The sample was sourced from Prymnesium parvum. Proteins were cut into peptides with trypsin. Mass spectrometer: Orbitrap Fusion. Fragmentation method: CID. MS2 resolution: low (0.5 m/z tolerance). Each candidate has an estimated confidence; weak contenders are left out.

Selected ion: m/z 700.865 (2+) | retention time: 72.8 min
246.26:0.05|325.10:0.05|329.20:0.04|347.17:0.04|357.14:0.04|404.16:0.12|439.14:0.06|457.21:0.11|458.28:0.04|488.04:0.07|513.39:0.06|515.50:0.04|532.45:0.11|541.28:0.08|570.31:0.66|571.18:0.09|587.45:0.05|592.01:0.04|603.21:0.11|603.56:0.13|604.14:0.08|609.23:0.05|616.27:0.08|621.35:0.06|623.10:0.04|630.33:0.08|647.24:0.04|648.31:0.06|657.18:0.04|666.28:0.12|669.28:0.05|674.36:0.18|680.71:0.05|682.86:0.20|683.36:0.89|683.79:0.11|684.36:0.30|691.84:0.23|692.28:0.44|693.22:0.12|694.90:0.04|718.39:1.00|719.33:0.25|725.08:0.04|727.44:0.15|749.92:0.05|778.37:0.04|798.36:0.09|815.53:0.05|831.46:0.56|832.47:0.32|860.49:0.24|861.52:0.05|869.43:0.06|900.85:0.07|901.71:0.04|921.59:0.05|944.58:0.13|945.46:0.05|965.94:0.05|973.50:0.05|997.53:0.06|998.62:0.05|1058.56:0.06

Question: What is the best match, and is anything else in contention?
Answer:
#1 AVGEALWAAQGTAR [almost certain, 99%]

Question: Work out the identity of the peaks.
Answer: {"246.26": "y2+", "347.17": "y3+", "404.16": "y4+", "532.45": "y5+", "603.56": "y6+", "674.36": "y7+", "860.49": "y8+", "973.50": "y9+", "587.45": "y11++", "616.27": "y12++", "357.14": "b4+", "541.28": "b6+", "727.44": "b7+", "798.36": "b8+", "869.43": "b9+", "997.53": "b10+", "513.39": "a6+", "692.28": "precursor-H2O++", "861.52": "y8+ isotope"}